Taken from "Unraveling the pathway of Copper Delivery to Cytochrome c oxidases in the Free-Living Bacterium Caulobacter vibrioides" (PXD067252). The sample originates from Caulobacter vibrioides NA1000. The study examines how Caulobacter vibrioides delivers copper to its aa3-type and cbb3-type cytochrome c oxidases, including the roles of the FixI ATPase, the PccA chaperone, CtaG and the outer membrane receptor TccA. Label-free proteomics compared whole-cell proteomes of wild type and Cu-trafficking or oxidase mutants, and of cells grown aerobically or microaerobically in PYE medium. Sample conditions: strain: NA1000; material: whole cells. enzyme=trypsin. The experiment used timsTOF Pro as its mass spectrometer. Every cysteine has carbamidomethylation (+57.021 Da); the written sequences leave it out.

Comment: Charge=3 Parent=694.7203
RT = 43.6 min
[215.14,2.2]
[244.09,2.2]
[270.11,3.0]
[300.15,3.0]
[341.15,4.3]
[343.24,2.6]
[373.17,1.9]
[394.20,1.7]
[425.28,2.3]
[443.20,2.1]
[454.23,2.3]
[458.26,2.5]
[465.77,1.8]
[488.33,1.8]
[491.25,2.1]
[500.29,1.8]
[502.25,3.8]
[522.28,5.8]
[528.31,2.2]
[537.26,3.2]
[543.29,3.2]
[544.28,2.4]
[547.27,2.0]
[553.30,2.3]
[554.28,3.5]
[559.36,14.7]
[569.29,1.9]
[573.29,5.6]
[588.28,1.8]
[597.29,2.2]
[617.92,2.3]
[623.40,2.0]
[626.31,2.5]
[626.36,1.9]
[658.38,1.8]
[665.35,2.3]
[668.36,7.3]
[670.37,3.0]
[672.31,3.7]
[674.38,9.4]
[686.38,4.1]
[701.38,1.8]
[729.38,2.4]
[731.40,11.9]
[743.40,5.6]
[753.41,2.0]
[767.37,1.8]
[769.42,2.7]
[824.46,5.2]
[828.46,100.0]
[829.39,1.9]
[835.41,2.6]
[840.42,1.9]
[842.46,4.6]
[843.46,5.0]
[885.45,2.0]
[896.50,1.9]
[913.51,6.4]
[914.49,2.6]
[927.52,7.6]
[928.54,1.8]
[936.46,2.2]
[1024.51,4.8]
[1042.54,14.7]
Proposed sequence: LASVSDIGVAEIVPGDAVLTR [0.99]
Modifications: none
Formula: C91H156N24O31
Error: +1.1 ppm
Bond coverage: 13 of 20
Protein's organism: Caulobacter vibrioides
Labelled peaks:
488.33  y4
559.36  y5
674.38  y6
731.40  y7
828.46  y8
927.52  y9
458.26  b5
573.29  b6
686.38  b7
743.40  b8
842.46  b9
913.51  b10
1042.54  b11
668.36  b7-18
824.46  b9-18
658.38  a7
215.14  int LT
244.09  int GDA
270.11  int PGD
341.15  int PGDA
373.17  int SDIG
553.30  int PGDAVL
843.46  b9 iso1